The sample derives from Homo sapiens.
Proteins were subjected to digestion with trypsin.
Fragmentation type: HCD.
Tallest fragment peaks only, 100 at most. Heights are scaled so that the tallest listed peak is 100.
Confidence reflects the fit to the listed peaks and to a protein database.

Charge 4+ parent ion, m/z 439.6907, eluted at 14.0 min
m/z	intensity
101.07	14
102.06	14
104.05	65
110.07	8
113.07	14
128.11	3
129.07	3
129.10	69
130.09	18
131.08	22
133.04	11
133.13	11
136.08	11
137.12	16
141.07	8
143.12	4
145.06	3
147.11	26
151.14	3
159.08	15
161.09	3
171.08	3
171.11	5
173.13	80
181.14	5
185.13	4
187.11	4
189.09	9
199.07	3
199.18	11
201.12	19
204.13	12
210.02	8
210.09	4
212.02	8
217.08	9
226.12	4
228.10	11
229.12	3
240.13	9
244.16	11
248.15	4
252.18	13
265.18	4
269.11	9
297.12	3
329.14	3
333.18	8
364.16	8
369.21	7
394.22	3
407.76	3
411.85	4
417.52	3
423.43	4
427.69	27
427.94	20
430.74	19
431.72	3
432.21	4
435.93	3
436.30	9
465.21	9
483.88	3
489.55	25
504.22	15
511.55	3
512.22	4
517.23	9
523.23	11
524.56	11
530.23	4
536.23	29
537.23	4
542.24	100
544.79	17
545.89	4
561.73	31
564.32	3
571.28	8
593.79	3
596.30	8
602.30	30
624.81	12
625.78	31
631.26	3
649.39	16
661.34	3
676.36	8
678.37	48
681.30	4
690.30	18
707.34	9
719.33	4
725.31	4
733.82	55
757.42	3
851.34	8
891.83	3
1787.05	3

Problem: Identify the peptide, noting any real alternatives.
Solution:
1. MGTSEKDRPC[Carbamidomethyl]ETC[Carbamidomethyl]GK (99%)

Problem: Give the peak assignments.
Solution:
542.24,y14^3
129.10,y1-18
104.05,M immonium
733.82,y12^2
561.73,y9^2
625.78,y10^2
147.11,y1
489.55,y12^3
130.09,y1-17
690.30,y11^2
504.22,y8^2
102.06,E immonium
204.13,y2
523.23,y13^3
133.04,C(cam) immonium
465.21,y4
851.34,y7
364.16,y3
187.11,y2-17
725.31,y12-17^2
681.30,y11-18^2
417.52,y10^3

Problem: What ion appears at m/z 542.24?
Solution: m/z 542.24 corresponds to y14^3, i.e. the last 14 residues (GTSEKDRPCETCGK), charge 3+.

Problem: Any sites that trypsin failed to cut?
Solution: 1, on the C-terminal side of K6.

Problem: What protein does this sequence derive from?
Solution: DNA-directed RNA polymerase III subunit RPC1 (POLR3A, O14802), residues 60 to 74.